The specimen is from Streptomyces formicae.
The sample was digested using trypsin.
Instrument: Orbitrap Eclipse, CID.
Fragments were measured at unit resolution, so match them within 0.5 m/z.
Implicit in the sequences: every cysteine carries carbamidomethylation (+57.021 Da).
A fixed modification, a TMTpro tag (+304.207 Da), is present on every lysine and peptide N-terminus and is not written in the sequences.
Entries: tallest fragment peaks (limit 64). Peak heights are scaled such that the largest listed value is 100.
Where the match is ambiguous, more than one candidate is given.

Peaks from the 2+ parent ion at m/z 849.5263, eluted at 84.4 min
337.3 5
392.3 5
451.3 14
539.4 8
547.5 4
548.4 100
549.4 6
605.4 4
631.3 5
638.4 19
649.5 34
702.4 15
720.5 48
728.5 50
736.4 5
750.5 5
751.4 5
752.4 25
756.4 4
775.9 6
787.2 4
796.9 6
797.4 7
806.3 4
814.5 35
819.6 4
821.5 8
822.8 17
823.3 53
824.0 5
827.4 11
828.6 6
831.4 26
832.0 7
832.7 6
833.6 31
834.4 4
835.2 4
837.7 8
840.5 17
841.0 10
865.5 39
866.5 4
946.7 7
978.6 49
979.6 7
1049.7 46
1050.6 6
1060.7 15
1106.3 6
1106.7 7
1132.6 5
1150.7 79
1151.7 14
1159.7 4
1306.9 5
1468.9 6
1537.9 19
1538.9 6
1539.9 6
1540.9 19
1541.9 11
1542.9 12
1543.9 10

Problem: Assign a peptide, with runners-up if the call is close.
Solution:
  SFVNIIATPK (firm, 99%)

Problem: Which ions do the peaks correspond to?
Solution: 451.3 [y1], 548.4 [y2], 649.5 [y3], 720.5 [y4], 833.6 [y5], 946.7 [y6], 1060.7 [y7], 1159.7 [y8], 1306.9 [y9], 392.3 [b1], 539.4 [b2], 638.4 [b3], 752.4 [b4], 865.5 [b5], 978.6 [b6], 1049.7 [b7], 1150.7 [b8], 631.3 [y3-H2O], 702.4 [y4-H2O], 1132.6 [b8-H2O], 840.5 [p-H2O(2+)], 549.4 [y2 iso1], 834.4 [y5 iso1], 866.5 [b5 iso1], 979.6 [b6 iso1], 1050.6 [b7 iso1], 1151.7 [b8 iso1]

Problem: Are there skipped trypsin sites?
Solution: None present.

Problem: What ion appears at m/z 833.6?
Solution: The signal at m/z 833.6 is annotated y5: the last 5 residues (IATPK), charge 1+.